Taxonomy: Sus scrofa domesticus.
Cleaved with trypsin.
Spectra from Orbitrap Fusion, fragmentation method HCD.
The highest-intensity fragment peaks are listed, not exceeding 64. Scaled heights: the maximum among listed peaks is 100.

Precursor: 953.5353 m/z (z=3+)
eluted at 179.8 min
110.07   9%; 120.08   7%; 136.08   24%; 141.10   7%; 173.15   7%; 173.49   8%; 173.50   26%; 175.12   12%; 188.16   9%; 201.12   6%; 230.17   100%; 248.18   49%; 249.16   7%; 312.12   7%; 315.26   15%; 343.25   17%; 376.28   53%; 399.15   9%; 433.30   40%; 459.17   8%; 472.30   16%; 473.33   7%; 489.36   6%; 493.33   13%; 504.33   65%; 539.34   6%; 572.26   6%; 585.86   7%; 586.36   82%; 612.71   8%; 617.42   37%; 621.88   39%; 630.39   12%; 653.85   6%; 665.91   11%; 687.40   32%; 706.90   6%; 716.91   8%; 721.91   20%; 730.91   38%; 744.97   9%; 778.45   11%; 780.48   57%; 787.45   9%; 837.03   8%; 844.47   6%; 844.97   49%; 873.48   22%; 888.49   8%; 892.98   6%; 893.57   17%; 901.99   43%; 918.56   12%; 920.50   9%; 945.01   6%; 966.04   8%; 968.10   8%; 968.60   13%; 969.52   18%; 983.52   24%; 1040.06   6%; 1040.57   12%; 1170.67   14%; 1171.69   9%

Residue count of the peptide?
Length: 21 residues.

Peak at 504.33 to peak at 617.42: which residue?
Measured gap 113.09 versus residue mass 113.08: a match to leucine or isoleucine (L/I).

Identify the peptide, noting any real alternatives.
[+229.1629]-IVK[+229.1629]GEADAMSLDGGYIYIAGK[+229.1629]
Assignment confidence: 0.99

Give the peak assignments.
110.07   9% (unknown); 120.08   7% (unknown); 136.08   24% (Y immonium); 141.10   7% (unknown); 173.15   7% (unknown); 173.49   8% (unknown); 173.50   26% (unknown); 175.12   12% (unknown); 188.16   9% (unknown); 201.12   6% (int(SL)); 230.17   100% (tag ion); 248.18   49% (unknown); 249.16   7% (unknown); 312.12   7% (unknown); 315.26   15% (a1); 343.25   17% (b1); 376.28   53% (y1); 399.15   9% (unknown); 433.30   40% (y2); 459.17   8% (unknown); 472.30   16% (unknown); 473.33   7% (unknown); 489.36   6% (unknown); 493.33   13% (b5++); 504.33   65% (y3); 539.34   6% (unknown); 572.26   6% (unknown); 585.86   7% (unknown); 586.36   82% (b7++); 612.71   8% (unknown); 617.42   37% (y4); 621.88   39% (b8++); 630.39   12% (unknown); 653.85   6% (unknown); 665.91   11% (unknown); 687.40   32% (b9++); 706.90   6% (unknown); 716.91   8% (unknown); 721.91   20% (b10-H2O++); 730.91   38% (b10++); 744.97   9% (unknown); 778.45   11% (b11-H2O++); 780.48   57% (y5); 787.45   9% (b11++); 837.03   8% (unknown); 844.47   6% (unknown); 844.97   49% (b12++); 873.48   22% (b13++); 888.49   8% (unknown); 892.98   6% (b14-H2O++); 893.57   17% (y6); 901.99   43% (b14++); 918.56   12% (unknown); 920.50   9% (unknown); 945.01   6% (unknown); 966.04   8% (unknown); 968.10   8% (unknown); 968.60   13% (unknown); 969.52   18% (unknown); 983.52   24% (b15++); 1040.06   6% (b16++); 1040.57   12% (b16++ isotope); 1170.67   14% (y9); 1171.69   9% (unknown)

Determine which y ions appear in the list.
y1, y2, y3, y4, y5, y6 and y9.

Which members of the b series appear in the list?
b1, b5, b7, b8, b9, b10, b11, b12, b13, b14, b15 and b16.

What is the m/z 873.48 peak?
The signal at m/z 873.48 is annotated b13++: the first 13 residues (IVKGEADAMSLDG), charge 2+.

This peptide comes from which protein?
Serotransferrin (TF, P09571), residues 385 to 405 (shared; other genes: 30).